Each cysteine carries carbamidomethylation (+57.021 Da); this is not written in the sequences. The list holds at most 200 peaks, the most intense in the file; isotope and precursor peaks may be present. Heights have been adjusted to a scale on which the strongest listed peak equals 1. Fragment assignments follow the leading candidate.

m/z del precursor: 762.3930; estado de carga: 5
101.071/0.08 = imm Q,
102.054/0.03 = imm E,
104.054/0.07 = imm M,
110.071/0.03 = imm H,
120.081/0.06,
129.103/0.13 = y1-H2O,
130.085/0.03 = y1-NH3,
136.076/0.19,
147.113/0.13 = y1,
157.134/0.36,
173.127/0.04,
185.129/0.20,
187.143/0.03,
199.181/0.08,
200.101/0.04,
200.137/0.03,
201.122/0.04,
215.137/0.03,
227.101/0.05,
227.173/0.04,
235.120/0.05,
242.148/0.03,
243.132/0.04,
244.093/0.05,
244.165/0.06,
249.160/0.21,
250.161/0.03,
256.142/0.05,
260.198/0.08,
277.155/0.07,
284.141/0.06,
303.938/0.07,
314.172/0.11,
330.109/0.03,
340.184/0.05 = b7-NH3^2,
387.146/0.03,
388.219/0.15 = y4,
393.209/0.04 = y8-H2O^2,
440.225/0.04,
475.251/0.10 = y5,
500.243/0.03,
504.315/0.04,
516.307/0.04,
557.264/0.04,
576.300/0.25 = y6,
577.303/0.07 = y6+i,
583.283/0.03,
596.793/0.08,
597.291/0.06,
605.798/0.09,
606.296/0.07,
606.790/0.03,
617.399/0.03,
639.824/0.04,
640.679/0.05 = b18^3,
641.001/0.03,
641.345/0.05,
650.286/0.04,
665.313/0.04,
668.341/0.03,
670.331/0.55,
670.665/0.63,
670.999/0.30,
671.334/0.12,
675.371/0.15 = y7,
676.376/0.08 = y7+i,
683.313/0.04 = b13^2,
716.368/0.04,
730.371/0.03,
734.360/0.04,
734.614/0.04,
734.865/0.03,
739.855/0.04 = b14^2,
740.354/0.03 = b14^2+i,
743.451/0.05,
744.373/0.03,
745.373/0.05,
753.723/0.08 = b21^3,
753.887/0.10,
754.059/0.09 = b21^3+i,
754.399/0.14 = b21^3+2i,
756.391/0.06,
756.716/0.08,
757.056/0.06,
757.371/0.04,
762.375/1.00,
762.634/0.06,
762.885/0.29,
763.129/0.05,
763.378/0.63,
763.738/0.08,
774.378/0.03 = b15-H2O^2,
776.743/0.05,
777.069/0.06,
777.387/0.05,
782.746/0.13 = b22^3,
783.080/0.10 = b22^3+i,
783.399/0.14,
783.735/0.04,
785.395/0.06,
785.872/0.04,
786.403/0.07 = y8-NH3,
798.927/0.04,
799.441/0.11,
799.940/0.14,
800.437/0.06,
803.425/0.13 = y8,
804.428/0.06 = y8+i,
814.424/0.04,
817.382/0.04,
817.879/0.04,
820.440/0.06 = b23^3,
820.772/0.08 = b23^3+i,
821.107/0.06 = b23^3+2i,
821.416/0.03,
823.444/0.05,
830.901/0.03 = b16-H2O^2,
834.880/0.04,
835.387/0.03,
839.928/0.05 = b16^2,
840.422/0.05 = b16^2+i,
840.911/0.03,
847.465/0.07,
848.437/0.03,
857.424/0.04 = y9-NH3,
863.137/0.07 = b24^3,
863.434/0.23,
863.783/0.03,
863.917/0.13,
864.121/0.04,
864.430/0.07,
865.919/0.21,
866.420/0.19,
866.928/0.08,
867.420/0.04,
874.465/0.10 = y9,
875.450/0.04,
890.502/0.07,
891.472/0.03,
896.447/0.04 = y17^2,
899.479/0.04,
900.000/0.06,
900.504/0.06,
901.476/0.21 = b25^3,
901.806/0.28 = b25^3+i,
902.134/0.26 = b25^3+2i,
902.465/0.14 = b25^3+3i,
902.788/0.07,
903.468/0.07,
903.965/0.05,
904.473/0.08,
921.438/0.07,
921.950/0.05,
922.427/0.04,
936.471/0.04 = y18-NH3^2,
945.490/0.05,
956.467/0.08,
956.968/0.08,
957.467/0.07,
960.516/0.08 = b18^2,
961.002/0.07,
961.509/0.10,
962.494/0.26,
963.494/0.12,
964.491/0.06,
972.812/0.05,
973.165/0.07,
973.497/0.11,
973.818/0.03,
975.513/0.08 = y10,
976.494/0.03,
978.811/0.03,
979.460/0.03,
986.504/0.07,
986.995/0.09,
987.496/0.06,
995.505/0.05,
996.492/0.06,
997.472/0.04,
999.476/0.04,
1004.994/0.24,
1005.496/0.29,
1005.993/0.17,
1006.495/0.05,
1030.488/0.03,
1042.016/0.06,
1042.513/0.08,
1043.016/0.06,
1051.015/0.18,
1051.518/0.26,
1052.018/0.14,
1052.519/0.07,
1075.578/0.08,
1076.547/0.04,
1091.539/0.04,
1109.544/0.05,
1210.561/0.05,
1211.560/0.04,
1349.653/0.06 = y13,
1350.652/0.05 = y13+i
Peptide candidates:
1. RAPSVANIGSHCDLSLKIPEISIQDMTAQVTSPSGK, very likely
Molecular formula: C161H271N47O55S2; Monoisotopic mass: 3806.9295 Da; Precursor mass error: -0.2 ppm; Measured neutral mass: 3806.929 Da; Residues whose order the peaks leave open: R1-D13, S15-L16, K17-I18, E20-I21, P33-G35

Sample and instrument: Organism: Mus musculus. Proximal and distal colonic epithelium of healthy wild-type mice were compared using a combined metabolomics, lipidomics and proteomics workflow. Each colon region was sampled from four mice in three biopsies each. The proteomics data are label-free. Conditions of this sample: genotype: wild type; health: healthy. Enzyme: trypsin. Mass spectrometer Q Exactive HF-X, fragmentation HCD.